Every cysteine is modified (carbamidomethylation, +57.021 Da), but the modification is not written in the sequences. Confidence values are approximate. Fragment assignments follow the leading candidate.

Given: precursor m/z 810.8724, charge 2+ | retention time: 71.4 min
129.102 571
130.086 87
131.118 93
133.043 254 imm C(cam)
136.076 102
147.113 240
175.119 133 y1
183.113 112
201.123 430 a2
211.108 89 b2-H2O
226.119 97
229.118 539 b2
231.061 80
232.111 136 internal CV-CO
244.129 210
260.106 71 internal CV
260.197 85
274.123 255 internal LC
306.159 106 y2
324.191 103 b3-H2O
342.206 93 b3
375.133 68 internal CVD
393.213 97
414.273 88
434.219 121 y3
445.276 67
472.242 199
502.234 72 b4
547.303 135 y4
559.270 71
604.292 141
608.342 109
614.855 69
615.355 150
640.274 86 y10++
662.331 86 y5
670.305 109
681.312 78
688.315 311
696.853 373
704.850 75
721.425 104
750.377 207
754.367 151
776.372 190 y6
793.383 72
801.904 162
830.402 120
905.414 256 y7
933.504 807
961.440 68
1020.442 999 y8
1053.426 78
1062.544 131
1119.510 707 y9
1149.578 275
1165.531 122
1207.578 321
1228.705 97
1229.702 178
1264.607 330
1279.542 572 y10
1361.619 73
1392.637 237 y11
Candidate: EVLCVDENDLQMR
Posterior probability: 99%
PTMs: only the fixed ones
Precursor mass error: +1.2 ppm
Matched intensity: 45%
Observed mass: 1619.730 Da

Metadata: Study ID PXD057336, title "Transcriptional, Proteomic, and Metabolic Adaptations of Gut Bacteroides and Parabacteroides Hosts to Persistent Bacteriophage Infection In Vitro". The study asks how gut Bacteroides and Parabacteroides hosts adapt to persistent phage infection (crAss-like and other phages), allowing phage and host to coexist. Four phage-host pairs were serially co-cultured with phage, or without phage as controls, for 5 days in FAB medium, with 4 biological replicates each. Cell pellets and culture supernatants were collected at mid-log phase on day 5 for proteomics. The digestion used trypsin. Precursors were fragmented using HCD; instrument: Orbitrap Exploris 480.